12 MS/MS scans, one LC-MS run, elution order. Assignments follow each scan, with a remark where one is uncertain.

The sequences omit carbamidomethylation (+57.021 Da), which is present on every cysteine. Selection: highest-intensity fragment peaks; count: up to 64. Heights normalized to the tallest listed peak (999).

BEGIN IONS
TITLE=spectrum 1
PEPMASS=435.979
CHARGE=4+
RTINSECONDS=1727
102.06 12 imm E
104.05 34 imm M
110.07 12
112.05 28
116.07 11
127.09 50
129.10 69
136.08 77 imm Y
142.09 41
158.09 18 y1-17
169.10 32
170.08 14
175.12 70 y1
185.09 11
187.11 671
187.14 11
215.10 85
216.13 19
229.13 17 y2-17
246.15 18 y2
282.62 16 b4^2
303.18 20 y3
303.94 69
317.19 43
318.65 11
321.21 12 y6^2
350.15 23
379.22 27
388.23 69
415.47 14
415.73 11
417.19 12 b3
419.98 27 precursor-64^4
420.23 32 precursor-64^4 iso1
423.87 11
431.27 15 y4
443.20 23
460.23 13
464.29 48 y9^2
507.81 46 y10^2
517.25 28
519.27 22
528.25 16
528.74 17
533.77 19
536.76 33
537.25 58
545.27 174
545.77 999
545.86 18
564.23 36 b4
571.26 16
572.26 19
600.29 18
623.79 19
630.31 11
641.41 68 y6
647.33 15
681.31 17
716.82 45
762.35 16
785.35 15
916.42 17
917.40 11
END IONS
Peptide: MREM(+15.99)YSASKPLKGAR [0.80] or M(+15.99)REMYSASKPLKGAR [0.05]

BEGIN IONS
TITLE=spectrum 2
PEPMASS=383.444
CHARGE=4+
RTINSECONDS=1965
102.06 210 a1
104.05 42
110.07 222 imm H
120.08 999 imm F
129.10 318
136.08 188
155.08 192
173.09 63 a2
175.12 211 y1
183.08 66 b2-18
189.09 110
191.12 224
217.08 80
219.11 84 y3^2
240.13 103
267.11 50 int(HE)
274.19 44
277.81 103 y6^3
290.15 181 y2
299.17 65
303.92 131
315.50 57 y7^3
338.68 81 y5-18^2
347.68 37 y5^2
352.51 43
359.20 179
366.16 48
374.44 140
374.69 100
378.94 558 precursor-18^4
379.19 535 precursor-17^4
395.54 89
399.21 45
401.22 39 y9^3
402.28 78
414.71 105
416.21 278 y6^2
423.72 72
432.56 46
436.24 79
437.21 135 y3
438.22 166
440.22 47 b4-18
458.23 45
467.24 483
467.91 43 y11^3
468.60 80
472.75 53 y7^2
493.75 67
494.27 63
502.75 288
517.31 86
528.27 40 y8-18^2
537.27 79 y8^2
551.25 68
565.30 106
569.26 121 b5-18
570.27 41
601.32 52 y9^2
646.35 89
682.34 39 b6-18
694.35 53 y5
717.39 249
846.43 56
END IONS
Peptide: EAEKELHEKFDR [0.99]

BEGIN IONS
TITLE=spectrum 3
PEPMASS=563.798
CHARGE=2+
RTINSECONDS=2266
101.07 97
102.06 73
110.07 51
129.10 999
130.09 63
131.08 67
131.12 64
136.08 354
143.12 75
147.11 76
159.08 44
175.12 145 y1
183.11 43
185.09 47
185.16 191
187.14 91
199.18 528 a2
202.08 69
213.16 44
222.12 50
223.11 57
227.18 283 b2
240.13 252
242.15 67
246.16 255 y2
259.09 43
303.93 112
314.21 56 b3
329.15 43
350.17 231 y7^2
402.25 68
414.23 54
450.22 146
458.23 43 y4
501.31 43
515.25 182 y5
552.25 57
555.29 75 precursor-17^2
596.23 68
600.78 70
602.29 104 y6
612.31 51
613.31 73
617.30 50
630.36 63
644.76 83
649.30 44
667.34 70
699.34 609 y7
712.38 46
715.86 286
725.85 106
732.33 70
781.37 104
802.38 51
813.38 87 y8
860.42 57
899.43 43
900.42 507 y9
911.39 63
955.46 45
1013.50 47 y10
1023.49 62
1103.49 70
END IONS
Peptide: ILSNPSGPDAR [0.99]

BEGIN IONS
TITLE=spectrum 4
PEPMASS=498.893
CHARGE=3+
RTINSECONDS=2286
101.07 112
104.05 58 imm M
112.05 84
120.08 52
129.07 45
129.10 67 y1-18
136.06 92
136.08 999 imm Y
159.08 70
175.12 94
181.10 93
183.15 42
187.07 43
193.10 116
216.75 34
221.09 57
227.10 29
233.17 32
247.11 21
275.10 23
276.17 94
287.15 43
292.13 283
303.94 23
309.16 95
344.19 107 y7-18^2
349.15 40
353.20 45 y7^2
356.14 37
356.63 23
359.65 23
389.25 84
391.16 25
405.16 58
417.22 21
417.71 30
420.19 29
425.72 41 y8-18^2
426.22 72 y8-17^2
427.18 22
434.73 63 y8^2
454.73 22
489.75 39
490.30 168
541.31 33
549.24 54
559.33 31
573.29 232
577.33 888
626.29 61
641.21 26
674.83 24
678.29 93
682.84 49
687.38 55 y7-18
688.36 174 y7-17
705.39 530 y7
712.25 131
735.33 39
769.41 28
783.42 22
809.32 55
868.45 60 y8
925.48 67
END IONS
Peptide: MTCAYYSAISEAK [0.60] or something else [0.40]
Probable second peptide in the scan: AGYQSTLTR/2 at m/z 498.76, with 129.07 b2, 175.12 y1, 276.17 y2, 292.13 b3, 389.25 y3, 420.19 b4, 577.33 y5, 925.48 y8

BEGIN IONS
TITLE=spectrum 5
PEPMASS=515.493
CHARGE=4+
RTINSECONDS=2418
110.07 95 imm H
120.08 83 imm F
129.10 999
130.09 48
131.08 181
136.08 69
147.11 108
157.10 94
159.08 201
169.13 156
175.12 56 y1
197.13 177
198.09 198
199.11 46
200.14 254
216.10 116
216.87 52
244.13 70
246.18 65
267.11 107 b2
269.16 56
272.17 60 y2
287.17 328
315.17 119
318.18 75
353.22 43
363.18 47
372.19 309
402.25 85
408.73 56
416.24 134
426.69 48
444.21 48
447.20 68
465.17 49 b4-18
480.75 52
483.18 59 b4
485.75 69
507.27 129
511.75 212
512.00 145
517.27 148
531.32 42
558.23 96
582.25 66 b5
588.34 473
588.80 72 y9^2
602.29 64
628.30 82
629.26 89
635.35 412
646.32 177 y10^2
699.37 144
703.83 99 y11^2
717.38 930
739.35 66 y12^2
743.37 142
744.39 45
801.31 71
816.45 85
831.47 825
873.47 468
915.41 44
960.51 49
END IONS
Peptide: HEESVADDFEDEKQKPR [0.90]

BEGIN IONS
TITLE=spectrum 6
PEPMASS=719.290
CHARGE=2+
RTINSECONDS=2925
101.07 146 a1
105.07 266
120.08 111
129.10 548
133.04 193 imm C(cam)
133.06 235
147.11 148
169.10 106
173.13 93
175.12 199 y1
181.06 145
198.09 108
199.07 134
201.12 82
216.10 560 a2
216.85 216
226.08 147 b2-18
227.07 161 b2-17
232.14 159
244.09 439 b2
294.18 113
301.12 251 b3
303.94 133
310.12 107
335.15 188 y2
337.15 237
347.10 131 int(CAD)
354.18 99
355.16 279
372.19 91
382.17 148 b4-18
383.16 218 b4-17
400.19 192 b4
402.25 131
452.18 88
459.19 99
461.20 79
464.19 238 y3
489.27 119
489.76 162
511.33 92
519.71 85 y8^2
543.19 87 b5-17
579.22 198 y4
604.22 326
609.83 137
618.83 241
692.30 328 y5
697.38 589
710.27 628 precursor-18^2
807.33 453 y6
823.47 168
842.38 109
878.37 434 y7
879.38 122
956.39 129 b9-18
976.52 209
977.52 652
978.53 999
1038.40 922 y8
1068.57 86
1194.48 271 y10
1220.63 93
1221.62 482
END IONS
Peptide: QDGVCADLDECR [0.99]

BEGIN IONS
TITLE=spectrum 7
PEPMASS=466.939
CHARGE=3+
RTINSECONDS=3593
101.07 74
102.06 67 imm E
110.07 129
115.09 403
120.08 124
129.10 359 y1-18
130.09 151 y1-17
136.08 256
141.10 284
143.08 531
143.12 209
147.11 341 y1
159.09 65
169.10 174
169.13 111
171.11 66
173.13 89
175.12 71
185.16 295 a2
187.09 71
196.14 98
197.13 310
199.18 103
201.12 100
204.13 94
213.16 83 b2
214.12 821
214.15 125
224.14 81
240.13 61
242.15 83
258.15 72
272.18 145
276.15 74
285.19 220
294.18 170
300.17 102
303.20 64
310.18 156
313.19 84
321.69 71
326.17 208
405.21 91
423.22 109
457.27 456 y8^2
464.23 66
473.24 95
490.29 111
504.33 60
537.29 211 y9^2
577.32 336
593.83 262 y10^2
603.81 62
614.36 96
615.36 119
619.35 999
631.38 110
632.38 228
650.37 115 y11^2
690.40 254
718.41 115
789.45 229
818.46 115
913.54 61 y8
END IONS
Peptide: VLICEEKAPVLK [0.90]
Probable second peptide in the scan: AAAVPVEFK/2 at m/z 466.27, with 143.08 b2, 214.12 b3, 294.18 y2, 313.19 b4, 423.22 y3, 619.35 y5, 718.41 y6, 789.45 y7

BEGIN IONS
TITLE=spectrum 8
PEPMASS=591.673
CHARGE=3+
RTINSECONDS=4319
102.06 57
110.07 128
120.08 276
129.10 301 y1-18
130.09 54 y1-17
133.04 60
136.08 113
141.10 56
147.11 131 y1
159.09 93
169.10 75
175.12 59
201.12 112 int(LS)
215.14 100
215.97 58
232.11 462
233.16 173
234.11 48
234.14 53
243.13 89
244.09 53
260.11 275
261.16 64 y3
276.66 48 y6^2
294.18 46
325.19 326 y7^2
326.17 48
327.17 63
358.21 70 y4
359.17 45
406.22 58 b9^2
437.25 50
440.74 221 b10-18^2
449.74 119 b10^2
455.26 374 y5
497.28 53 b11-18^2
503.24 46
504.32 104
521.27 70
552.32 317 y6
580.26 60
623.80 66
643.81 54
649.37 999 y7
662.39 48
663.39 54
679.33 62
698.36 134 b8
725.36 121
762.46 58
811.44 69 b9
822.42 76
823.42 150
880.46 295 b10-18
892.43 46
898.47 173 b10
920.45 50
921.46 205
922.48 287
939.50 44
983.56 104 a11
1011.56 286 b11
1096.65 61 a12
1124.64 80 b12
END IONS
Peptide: ARPTSAGGLSLLPPPPGGK [0.99]
Probable second peptide in the scan: CVVCGTPLFK/2 at m/z 590.80, with 260.11 b2, 294.18 y2, 359.17 b3, 504.32 y4, 662.39 y6, 822.42 y7

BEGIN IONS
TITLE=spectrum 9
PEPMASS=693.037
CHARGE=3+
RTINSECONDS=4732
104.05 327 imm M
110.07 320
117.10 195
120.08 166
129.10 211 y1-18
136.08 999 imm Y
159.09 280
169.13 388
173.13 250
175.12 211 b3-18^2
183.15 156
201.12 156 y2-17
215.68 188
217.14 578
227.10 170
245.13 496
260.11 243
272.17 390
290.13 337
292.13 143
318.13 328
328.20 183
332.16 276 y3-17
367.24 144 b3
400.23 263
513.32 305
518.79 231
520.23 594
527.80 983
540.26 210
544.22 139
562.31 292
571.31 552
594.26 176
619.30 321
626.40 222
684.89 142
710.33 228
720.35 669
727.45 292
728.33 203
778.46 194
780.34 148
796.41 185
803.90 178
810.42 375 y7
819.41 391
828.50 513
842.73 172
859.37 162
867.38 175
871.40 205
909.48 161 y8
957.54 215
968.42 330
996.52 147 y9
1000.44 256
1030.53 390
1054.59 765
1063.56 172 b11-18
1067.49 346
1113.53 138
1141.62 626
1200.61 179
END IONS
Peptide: RPIPGGLSVGM(+15.99)SVYIQGMAK [0.90]
Probable second peptide in the scan: HGMTLTSMYQNSNIQIHHYPNGIVTVNCAR/5 at m/z 692.13, with 520.23 y4, 540.26 b5, 619.30 y5, 720.35 y6, 728.33 b7, 819.41 y7, 859.37 b8, 1200.61 y11

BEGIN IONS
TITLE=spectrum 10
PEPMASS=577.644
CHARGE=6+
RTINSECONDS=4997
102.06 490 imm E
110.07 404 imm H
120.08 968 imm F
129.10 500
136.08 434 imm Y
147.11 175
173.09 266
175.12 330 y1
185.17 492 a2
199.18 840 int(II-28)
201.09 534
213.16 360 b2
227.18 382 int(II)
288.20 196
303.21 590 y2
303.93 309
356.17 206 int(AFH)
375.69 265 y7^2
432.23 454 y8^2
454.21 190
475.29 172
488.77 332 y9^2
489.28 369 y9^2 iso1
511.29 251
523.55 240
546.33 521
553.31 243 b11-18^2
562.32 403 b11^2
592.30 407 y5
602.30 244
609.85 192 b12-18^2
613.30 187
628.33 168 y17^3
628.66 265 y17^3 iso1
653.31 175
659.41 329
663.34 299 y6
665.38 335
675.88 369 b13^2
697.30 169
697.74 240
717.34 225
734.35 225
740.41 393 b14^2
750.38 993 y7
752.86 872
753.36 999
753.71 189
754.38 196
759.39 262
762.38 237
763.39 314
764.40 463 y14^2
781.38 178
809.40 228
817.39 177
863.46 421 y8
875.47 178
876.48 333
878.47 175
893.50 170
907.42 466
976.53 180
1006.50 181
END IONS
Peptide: VLYKLPGHAGSINEVAFHPDEPIILSASSDKR [0.90]

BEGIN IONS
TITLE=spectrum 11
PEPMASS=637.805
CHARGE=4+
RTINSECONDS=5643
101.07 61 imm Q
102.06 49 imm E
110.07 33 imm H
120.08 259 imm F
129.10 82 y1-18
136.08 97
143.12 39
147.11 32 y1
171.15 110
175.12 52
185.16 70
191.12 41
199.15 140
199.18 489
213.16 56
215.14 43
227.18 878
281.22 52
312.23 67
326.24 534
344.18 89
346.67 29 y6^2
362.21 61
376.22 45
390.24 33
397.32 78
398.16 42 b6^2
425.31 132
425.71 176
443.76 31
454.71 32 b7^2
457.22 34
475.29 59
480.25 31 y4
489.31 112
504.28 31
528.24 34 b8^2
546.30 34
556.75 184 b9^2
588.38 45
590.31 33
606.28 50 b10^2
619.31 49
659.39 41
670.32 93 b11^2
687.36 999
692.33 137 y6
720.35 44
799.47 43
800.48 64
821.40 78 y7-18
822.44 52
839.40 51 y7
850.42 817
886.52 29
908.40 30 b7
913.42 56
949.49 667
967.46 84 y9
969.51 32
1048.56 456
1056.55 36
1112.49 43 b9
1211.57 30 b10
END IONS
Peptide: RHPCEDIFGVQLEGAFPDTMTK [0.90]
Probable second peptide in the scan: LLVVYPWTQR/2 at m/z 637.87, with 175.12 y1, 227.18 b2, 326.24 b3, 425.31 b4, 588.38 b5, 590.31 y4, 687.36 y5, 850.42 y6, 949.49 y7, 1048.56 y8

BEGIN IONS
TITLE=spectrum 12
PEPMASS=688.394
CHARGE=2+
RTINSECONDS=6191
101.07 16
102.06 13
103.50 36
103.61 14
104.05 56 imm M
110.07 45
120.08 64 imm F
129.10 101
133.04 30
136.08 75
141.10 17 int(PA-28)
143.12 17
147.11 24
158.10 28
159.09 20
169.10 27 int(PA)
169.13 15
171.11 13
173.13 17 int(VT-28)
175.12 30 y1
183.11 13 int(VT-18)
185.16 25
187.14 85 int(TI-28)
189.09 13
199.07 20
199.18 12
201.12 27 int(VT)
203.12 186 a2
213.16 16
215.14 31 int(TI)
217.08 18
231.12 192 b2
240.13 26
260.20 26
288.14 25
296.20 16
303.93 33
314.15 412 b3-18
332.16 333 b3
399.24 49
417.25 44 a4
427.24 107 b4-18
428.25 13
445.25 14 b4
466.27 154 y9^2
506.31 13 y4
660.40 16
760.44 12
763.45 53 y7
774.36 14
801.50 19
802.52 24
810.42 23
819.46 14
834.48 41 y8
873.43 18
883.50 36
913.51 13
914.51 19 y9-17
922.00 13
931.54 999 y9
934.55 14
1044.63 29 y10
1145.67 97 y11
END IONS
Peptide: MVTIPAGSILAFR [0.99]

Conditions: Taxonomy: Mus musculus. MTBE/MeOH/NH4Cl extraction; protein pellet lysed in urea, reduced, alkylated, trypsin digested, C18 desalted; nanoLC Q Exactive HF-X, DDA, positive mode. Experimental condition: genotype: wild type; health: healthy. For digestion, trypsin was used. How were the spectra acquired? On Q Exactive HF-X, using HCD.